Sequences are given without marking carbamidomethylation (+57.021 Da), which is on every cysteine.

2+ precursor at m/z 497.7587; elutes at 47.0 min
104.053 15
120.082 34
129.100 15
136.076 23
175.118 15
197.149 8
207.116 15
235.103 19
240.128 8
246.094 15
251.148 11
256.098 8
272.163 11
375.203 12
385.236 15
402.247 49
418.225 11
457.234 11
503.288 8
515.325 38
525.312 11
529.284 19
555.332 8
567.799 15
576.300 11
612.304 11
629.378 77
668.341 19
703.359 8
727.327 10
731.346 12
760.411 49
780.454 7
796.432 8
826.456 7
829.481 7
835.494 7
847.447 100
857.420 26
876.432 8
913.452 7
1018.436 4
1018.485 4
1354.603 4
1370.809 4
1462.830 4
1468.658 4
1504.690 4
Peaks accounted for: 847.447 (y7) | 629.378 (y5) | 760.411 (y6) | 402.247 (y3) | 515.325 (y4) | 120.082 (immonium F) | 235.103 (b2) | 175.118 (y1) | 207.116 (a2) | 104.053 (immonium M)
Proposed sequence: FSMNILNR - 0.99
Calculated monoisotopic mass: 993.5066 Da
Mass error: -3.8 ppm
Explained intensity: 52%
Bonds covered: 6 of 7
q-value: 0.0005
Neutral mass: 993.503 Da

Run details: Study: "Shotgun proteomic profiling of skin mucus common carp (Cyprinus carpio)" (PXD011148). Derived from Cyprinus carpio. The sample: material: skin mucus; treatment: Ichthyophthirius multifiliis exposure by cohabitation; time: 9 days post-exposure; group: exposed 9 days. Digested with trypsin. MS used: TripleTOF 5600.